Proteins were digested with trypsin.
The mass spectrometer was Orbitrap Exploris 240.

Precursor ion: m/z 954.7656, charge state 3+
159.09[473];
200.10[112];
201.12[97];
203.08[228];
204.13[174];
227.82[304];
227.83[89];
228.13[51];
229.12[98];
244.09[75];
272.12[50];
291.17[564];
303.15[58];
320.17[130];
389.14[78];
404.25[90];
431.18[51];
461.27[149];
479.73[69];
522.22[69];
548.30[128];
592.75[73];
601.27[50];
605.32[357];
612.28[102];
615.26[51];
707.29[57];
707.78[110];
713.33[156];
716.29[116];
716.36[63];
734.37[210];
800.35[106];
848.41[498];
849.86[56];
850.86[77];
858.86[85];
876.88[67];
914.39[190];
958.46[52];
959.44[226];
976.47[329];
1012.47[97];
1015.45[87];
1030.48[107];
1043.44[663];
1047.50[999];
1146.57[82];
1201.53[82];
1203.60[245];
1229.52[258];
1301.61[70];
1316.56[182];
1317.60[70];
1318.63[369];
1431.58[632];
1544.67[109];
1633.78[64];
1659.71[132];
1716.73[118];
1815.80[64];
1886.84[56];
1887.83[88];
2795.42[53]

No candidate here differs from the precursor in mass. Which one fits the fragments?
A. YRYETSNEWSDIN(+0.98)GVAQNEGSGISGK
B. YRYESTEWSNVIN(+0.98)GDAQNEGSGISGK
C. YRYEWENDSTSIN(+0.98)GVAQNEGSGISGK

(A)
b and y ions that find a matching peak: 33 for A, 17 for B and 25 for C.

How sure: 0.99
Peak identities:
imm W 159.09
internal-AQ 200.10
internal-IS 201.12
y2 204.13
internal-GVA 228.13
internal-DI 229.12
internal-NE 244.09
internal-N(+0.98)GV 272.12
y3 291.17
b2-NH3 303.15
b2 320.17
internal-WSD 389.14
y4 404.25
internal-SDIN(+0.98) 431.18
y5 461.27
y10-H2O²⁺ 479.73
b8²⁺ 522.22
y6 548.30
y7 605.32
b4 612.28
b9²⁺ 615.26
b11-H2O²⁺ 707.29
b11-NH3²⁺ 707.78
b5 713.33
b11²⁺ 716.29
y15²⁺ 716.36
y8 734.37
b6 800.35
y9 848.41
b14-H2O²⁺ 849.86
b14²⁺ 858.86
b7 914.39
y10-H2O 958.46
y10-NH3 959.44
y10 976.47
a8 1015.45
y11-NH3 1030.48
b8 1043.44
y11 1047.50
y12 1146.57
a9 1201.53
y13 1203.60
b9 1229.52
y14-NH3 1301.61
b10 1316.56
y14 1318.63
b11 1431.58
b12 1544.67
y17 1633.78
b13 1659.71
b14 1716.73
b15 1815.80
b16 1886.84
b16 M+1 1887.83